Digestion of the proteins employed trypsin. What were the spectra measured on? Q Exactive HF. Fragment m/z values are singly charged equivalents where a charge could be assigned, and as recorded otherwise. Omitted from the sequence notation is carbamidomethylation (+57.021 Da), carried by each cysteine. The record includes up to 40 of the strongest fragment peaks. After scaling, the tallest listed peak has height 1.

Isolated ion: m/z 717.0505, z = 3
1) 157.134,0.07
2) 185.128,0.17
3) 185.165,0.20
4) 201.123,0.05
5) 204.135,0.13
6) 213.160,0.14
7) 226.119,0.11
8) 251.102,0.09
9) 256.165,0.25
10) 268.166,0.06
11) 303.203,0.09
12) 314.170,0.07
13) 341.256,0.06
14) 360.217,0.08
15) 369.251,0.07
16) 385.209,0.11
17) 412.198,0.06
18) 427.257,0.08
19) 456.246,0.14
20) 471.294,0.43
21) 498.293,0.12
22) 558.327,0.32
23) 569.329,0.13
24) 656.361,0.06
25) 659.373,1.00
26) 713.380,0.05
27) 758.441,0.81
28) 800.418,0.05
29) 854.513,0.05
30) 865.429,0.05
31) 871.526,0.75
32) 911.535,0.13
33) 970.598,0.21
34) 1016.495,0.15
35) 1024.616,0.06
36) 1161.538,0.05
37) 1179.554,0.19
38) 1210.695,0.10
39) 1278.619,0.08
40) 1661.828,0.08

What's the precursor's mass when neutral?
Neutral mass: 2148.130 Da; formula: (m/z − 1.00728) × 3.

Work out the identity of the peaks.
* 204.135 = y2
* 303.203 = y3
* 471.294 = y5
* 558.327 = y6
* 659.373 = y7
* 758.441 = y8
* 871.526 = y9
* 970.598 = y10
* 185.128 = b2
* 256.165 = b3
* 369.251 = b4
* 498.293 = b5
* 569.329 = b6
* 656.361 = b7
* 713.380 = b8
* 800.418 = b9
* 1016.495 = b11
* 1179.554 = b12
* 1278.619 = b13
* 427.257 = y9-18(2+)
* 1161.538 = b12-18
* 1661.828 = b17-17
* 157.134 = a2
* 341.256 = a4
* 185.165 = internal VL-28
* 201.123 = internal VT
* 213.160 = internal VL
* 268.166 = internal PAV
* 314.170 = internal ALE
* 385.209 = internal AALE

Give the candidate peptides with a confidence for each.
{"LAALEASGSTN(+0.98)YVLVTSPAVGK": "highly likely, 95%"}

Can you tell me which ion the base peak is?
The signal at m/z 659.373 corresponds to y7, namely the last 7 residues (TSPAVGK), charge 1+.

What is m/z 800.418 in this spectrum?
Peak m/z 800.418 -> b9: the first 9 residues (LAALEASGS), charge 1+.

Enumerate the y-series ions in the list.
y2, y3, y5, y6, y7, y8, y9 and y10.